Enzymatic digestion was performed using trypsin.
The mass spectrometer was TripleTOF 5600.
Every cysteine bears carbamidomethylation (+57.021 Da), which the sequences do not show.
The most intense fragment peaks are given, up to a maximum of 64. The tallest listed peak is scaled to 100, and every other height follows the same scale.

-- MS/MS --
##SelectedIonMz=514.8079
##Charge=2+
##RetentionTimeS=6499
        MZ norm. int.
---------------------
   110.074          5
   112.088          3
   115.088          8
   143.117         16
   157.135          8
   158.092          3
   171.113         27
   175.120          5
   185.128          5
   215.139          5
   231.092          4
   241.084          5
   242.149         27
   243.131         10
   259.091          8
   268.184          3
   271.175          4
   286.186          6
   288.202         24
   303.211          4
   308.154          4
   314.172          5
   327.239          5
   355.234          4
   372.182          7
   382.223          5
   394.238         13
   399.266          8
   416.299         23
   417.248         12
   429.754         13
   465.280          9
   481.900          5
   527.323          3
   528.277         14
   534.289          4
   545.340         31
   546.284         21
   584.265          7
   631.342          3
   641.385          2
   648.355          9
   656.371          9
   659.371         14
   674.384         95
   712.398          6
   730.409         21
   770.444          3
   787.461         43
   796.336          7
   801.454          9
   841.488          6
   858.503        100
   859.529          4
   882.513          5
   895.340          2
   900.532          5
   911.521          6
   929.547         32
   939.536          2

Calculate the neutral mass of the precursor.
Applying (m/z − 1.00728) × 2 yields 1027.601 Da.

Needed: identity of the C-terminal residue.
K (lysine).

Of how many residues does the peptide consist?
Its length is 9 residues.

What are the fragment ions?
303.211 is y2+ +RK, 416.299 is y3+ +L, 545.340 is y4+ +E, 674.384 is y5+ +E, 787.461 is y6+ +L, 394.238 is y6++, 858.503 is y7+ +A, 429.754 is y7++, 929.547 is y8+ +A, 465.280 is y8++, 171.113 is b2+ +VA, 242.149 is b3+ +A, 355.234 is b4+ +L, 882.513 is b8+, 286.186 is y2-NH3+, 399.266 is y3-NH3+, 527.323 is y4-H2O+, 656.371 is y5-H2O+, 770.444 is y6-NH3+, 841.488 is y7-NH3+, 911.521 is y8-H2O+, 143.117 is a2+, 327.239 is a4+, 157.135 is int(AL-CO), 185.128 is int(AL), 241.084 is int(EE-H2O), 259.091 is int(EE), 314.172 is int(ALE), 528.277 is int(EELR), 112.088 is R-NH3 immonium

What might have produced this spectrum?
VAALEELRK [99%]